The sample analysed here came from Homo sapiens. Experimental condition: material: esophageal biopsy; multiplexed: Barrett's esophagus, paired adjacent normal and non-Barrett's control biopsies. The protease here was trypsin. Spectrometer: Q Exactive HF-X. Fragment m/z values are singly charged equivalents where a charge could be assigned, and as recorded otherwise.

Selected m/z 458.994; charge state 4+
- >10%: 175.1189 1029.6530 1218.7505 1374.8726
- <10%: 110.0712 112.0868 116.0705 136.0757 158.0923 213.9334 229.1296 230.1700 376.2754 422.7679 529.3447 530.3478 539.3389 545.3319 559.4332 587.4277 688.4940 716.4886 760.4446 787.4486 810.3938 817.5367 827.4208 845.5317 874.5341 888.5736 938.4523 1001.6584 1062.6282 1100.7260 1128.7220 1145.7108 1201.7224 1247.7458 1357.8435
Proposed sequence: (tmt)-AQHEDQVEQYK(tmt)
Chance of being right: 90%
Molecular formula: C74[13C]8H127N19[15N]2O26 | Matched intensity: 7% | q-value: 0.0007 | Protein match: Prelamin-A/C (LMNA, P02545) | Location: 250-260 | Precursor neutral mass: 1831.947 Da | Stretches of unproven order: A1-D5, V7-Q9
What each peak is: 376.2754 y1, 539.3389 y2, 810.3938 b5, 938.4523 b6, 110.0712 H immonium, 136.0757 Y immonium, 230.1700 cleaved tag